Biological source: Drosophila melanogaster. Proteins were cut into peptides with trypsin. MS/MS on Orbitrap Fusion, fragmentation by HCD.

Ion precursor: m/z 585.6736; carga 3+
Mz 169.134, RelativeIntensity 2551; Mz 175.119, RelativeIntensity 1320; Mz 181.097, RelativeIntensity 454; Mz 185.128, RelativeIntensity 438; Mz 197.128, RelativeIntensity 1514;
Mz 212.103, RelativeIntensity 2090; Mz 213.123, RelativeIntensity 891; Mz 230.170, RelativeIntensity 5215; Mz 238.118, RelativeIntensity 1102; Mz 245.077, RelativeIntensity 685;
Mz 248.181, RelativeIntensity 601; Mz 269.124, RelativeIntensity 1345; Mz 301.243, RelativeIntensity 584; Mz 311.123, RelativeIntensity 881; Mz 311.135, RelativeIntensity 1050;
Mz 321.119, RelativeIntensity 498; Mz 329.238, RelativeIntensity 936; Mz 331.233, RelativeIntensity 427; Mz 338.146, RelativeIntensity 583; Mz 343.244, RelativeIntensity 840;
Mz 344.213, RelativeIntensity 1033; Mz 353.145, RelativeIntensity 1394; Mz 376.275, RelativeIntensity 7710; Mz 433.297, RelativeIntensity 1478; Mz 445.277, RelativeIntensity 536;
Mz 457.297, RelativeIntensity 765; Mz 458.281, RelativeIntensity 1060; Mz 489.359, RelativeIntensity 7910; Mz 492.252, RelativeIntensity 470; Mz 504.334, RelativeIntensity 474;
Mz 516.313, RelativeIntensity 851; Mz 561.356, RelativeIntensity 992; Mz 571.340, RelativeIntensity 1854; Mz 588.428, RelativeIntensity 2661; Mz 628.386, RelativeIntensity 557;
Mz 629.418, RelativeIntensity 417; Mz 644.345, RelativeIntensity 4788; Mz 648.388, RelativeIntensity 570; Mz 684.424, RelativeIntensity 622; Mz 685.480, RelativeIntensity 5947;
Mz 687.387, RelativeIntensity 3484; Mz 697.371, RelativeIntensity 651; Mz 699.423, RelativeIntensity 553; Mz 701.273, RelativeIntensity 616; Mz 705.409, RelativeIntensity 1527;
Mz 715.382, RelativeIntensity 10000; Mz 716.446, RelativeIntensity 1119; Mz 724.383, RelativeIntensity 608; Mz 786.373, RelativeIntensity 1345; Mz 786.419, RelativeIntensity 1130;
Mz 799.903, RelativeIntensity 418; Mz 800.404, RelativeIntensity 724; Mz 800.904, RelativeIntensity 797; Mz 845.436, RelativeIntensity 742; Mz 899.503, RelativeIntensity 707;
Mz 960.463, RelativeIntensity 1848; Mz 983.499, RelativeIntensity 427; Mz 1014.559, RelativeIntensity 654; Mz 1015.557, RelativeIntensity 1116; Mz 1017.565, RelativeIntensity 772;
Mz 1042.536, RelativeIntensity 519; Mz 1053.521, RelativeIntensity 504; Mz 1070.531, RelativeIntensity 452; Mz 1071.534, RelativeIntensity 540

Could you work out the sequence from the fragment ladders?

Neutral precursor mass: 1753.999 Da, from m/z 585.6736 at charge 3+.

y ions, from the C-terminus, starting at water plus a proton (19.018):
y1 376.275: +357.257 = K(+229.16)
y2 489.359: +113.084 = L/I
y3 588.428: +99.069 = V
y4 685.480: +97.052 = P
Whole peptide (MH+) minus the last y ion: 1069.53 = an unresolved gap

b ladder as read from the N-terminus, with a proton (1.007) as the base:
b1 329.238: +328.231 = V with the terminal +229.16
b2 458.281: +129.043 = E
b? 644.345: +186.064 = a gap that fits W, or A + D, or E + G (order open)
b? 715.382: +71.037 = A
b? 983.499: +268.117 = a gap that fits H + M (order open)
b? 1070.531: +87.032 = S

Reading, N- to C-terminus: (tmt)-VE[186.064]A[268.117]SPVLK(tmt) (unresolved stretches are given as masses). Any L could be I.

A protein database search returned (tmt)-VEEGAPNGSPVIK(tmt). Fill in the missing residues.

EG accounts for the 186.064 gap (calc. 186.064).
PNG accounts for the 268.117 gap (calc. 268.117).
Calculated mass 1753.998 Da; observed 1753.999 Da.

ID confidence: firm, 99%
Ion assignments:
ion	m/z
internal PV-CO	169.134
internal PV	197.128
internal PN	212.103
tag ion	230.170
internal PNG	269.124
a1	301.243
b1	329.238
y4(2+)	343.244
y1	376.275
b2	458.281
y2	489.359
y3	588.428
b4	644.345
y4	685.480
a5	687.387
b5-H2O	697.371
b5	715.382
b8	983.499
a9	1042.536
b9	1070.531
b9 isotope	1071.534